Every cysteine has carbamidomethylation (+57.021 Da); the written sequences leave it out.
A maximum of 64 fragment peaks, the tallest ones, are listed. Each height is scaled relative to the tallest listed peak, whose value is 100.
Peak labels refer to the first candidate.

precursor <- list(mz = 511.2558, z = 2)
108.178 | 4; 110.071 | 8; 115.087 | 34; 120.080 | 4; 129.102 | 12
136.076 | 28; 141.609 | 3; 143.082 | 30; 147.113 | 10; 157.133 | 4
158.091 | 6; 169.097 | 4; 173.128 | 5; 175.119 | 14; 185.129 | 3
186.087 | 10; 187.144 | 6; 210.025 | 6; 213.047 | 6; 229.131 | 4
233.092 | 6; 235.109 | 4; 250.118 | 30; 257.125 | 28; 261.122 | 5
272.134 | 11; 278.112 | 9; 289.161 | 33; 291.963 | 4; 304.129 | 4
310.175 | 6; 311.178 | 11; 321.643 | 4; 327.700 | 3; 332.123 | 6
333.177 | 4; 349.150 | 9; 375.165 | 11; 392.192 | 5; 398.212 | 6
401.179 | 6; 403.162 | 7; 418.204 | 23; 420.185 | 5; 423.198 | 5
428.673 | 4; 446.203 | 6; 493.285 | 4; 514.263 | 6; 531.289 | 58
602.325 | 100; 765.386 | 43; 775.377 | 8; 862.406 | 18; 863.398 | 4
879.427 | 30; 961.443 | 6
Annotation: 175.119 y1 | 289.161 y2 | 418.204 y3 | 531.289 y4 | 602.325 y5 | 765.386 y6 | 879.427 y7 | 143.082 b2 | 257.125 b3 | 420.185 b4 | 158.091 y1-NH3 | 272.134 y2-NH3 | 401.179 y3-NH3 | 514.263 y4-NH3 | 862.406 y7-NH3 | 403.162 b4-NH3 | 115.087 a2 | 229.131 a3 | 392.192 a4 | 157.133 internal AL-CO | 185.129 internal AL | 186.087 internal AN | 235.109 internal YA | 250.118 internal NY-CO | 278.112 internal NY | 349.150 internal ANY | 136.076 Imm-Y
Peptide call: AANYALENR (99%)
Modifications: none | Matched intensity: 76% | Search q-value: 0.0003 | Observed mass: 1020.497 Da

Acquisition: Peptides were produced with trypsin as the protease.